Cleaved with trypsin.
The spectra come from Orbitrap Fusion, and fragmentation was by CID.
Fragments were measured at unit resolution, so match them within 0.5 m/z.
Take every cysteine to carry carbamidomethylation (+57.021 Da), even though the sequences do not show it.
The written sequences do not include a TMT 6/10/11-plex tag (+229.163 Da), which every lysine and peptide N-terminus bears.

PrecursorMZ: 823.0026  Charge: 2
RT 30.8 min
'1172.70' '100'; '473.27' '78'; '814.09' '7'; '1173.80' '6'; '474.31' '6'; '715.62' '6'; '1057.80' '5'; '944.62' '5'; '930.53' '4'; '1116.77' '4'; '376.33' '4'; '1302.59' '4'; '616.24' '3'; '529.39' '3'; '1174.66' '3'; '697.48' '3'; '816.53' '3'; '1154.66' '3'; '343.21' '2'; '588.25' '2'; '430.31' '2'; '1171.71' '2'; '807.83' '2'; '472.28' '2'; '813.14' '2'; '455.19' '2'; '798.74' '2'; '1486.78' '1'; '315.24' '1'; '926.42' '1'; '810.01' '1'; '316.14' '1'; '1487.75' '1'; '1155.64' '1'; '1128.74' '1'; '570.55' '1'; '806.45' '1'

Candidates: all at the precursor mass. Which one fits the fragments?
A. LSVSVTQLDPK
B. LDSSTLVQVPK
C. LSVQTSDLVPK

A, namely LSVSVTQLDPK.

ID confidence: 99%
Fragment matches: 376.33 y1; 473.27 y2; 930.53 y6; 1116.77 y8; 1302.59 y10; 343.21 b1; 430.31 b2; 529.39 b3; 616.24 b4; 715.62 b5; 816.53 b6; 944.62 b7; 1057.80 b8; 1172.70 b9; 697.48 b5-18; 1154.66 b9-18; 814.09 parent-18(2+); 474.31 y2 M+1; 1173.80 b9 M+1